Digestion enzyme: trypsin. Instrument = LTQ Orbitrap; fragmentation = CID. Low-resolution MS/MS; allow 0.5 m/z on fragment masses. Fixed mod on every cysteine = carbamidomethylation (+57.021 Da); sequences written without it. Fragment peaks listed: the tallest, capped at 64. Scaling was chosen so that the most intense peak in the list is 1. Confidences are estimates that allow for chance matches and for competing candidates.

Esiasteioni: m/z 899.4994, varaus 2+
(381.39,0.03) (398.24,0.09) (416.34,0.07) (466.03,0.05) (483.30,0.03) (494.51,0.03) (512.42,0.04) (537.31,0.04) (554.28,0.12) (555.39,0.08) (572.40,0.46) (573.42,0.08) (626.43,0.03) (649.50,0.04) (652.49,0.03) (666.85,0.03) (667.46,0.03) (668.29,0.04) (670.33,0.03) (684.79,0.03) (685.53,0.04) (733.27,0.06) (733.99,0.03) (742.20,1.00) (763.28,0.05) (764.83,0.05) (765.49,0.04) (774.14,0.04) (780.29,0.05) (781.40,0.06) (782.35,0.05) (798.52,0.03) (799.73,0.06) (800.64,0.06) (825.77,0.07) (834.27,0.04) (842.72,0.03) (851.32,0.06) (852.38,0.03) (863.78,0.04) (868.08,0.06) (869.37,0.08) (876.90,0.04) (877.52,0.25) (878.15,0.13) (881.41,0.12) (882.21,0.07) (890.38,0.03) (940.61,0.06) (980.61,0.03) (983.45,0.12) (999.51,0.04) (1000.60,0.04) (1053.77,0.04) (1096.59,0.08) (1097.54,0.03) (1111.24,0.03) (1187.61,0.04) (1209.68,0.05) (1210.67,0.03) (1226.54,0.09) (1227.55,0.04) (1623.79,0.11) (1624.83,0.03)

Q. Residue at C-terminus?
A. It is arginine (R).

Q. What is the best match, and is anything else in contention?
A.
#1 TVDNAALLAEIDQLRR (99%)

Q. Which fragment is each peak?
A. 572.40 = y4, 1000.60 = y8, 649.50 = y11^2, 684.79 = y12^2, 742.20 = y13^2, 798.52 = b8, 869.37 = b9, 1623.79 = b15, 670.33 = y5-NH3, 983.45 = y8-NH3, 1096.59 = y9-NH3, 483.30 = b5-H2O, 667.46 = b7-H2O, 668.29 = b7-NH3, 780.29 = b8-H2O, 781.40 = b8-NH3, 851.32 = b9-H2O, 554.28 = b6-H2O or y4-H2O, 1226.54 = b12 or y10, 890.38 = precursor-H2O^2, 573.42 = y4 M+1, 1097.54 = y9-NH3 M+1, 1624.83 = b15 M+1

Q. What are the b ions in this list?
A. b8, b9 and b15.

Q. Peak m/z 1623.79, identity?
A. The peak at m/z 1623.79 is b15: the first 15 residues (TVDNAALLAEIDQLR), charge 1+.

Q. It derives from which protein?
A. histidine--tRNA ligase (Tb06.4M18.280, Q584V0), residues 4 to 19.

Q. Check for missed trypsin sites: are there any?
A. 1, C-terminal to R15.